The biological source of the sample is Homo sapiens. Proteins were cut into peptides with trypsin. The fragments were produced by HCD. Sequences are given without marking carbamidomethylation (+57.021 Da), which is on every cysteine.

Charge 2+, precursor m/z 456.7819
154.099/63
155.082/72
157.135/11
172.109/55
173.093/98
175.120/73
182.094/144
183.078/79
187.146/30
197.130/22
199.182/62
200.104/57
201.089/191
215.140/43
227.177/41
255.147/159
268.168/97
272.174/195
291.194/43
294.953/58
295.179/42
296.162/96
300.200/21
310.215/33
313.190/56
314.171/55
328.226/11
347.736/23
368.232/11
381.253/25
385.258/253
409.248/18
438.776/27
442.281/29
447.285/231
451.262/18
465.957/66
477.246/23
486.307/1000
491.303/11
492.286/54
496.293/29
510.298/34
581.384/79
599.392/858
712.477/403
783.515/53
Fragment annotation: 175.120 y1 | 272.174 y2 | 385.258 y3 | 486.307 y4 | 599.392 y5 | 300.200 y5^2 | 712.477 y6 | 783.515 y7 | 201.089 b2 | 314.171 b3 | 255.147 y2-NH3 | 368.232 y3-NH3 | 581.384 y5-H2O | 291.194 y5-H2O^2 | 347.736 y6-H2O^2 | 183.078 b2-H2O | 296.162 b3-H2O | 409.248 b4-H2O | 510.298 b5-H2O | 173.093 a2 | 187.146 int. LT-CO | 197.130 int. LT-H2O | 199.182 int. IL-CO | 215.140 int. LT | 227.177 int. IL | 310.215 int. ILT-H2O | 328.226 int. ILT
Plausible peptides: {"Q(+0.98)AILTLPR": "high"}
Modifications: deamidation on Q1
Matched intensity: 77%
Cleavages seen: 7 of 7
From protein: Cas scaffolding protein family member 4 (CASS4, Q9NQ75)
Protein positions: 153-160
Order not shown by the fragments: none